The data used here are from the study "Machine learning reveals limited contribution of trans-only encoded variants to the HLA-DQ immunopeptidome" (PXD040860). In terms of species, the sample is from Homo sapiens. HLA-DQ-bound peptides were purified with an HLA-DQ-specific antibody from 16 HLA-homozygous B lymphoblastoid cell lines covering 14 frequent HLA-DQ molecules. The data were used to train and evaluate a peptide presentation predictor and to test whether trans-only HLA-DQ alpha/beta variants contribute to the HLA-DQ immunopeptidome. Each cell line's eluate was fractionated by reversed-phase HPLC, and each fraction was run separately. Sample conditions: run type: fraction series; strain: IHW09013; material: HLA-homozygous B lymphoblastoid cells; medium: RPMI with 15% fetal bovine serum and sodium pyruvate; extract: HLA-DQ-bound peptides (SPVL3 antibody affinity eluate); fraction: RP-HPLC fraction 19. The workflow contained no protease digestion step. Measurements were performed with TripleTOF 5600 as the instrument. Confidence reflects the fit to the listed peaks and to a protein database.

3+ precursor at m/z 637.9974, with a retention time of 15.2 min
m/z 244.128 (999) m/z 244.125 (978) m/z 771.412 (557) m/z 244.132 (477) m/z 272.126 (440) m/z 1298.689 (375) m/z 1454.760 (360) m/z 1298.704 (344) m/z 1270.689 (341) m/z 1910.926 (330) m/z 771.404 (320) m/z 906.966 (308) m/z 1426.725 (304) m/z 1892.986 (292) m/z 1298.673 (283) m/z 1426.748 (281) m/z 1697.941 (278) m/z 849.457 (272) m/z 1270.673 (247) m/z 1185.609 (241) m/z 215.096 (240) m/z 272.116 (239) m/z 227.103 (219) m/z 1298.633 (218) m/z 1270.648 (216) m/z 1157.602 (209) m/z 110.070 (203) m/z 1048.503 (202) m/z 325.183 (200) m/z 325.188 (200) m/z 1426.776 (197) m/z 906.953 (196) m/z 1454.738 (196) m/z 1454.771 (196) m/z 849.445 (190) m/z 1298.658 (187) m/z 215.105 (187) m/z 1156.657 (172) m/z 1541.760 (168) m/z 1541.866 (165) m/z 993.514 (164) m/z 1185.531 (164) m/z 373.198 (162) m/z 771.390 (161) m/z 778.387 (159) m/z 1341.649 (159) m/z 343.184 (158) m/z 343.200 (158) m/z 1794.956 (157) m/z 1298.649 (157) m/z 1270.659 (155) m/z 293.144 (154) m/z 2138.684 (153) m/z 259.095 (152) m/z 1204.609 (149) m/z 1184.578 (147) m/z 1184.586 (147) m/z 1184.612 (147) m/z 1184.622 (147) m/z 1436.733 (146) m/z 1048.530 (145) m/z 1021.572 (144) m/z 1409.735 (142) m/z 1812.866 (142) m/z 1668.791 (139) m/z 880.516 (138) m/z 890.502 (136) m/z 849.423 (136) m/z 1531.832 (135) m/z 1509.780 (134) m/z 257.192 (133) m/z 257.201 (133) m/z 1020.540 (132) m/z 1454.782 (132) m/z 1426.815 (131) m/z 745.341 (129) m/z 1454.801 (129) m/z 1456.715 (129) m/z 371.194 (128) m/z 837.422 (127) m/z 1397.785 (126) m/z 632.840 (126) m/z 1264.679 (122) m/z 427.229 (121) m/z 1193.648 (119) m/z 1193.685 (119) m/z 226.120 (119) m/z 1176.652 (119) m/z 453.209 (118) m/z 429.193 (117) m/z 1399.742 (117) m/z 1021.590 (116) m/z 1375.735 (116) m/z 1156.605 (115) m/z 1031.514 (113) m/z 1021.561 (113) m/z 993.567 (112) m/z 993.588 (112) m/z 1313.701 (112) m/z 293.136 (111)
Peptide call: VDGVNYASITRNQHIPQ
Posterior probability: 99%
Alternative assignments: none
PTMs: none | Chemical formula: C82H130N26O27 | Mass error: +5.5 ppm | Bonds covered: 10 of 16 | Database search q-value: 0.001 | Organism: Homo sapiens | Measured neutral mass: 1910.970 Da | Order not fixed by the main ion series: N5-Y6, S8-I9, R11-H14, P16-Q17
Annotated peaks:
ion	m/z
imm. H	110.070
b2	215.105
y2-H2O	226.120
y2-NH3	227.103
y2	244.128
b3	272.126
a4	343.200
b4	371.194
y11 2+	632.840
y13 2+	771.390
b14 2+	778.387
y15 2+	849.445
y16 2+	906.953
y8	993.514
b10	1020.540
y10-NH3	1176.652
y10	1193.648
y11	1264.679
y12-H2O	1409.735
y13	1541.760
b15	1668.791
y16-H2O	1794.956
y16	1812.866